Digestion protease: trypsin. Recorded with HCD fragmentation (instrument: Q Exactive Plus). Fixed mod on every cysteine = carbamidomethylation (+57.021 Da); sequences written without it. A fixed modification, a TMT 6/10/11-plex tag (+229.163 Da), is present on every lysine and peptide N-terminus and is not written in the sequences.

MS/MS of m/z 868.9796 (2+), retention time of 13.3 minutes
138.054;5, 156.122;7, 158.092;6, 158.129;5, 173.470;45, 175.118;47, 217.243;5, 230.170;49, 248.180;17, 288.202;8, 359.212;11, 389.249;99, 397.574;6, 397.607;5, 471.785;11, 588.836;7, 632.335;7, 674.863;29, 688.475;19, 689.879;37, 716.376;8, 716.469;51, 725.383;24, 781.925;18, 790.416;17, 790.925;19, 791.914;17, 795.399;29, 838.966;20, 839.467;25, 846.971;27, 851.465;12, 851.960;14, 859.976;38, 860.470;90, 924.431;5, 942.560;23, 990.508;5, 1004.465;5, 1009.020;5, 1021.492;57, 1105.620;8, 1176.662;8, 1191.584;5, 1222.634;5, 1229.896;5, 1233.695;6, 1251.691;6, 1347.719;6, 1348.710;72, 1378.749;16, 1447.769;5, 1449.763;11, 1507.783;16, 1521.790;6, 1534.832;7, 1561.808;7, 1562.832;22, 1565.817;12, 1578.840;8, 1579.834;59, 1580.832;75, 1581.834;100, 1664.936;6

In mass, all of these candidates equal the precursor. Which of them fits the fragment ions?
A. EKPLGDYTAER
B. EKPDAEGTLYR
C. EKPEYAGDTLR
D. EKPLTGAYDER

Option C, EKPEYAGDTLR. How many b and y ions does each candidate match? 9 for A, 9 for B, 21 for C and 9 for D.

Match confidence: almost certain
Annotated peaks:
389.249: y3
860.470: precursor-NH3++
1348.710: b8
1021.492: y9
716.469: b2
230.170: whole tag
175.118: y1
859.976: precursor-H2O++
689.879: y10++
795.399: y7
674.863: b8++
725.383: b9++
942.560: b4
1562.832: b10
688.475: a2
781.925: b10++
1378.749: y10
359.212: b1
1449.763: b9
1105.620: b5
1176.662: b6
288.202: y2
716.376: b9-H2O++
588.836: b6++
632.335: y6
1233.695: b7
158.092: y1-NH3
1004.465: y9-NH3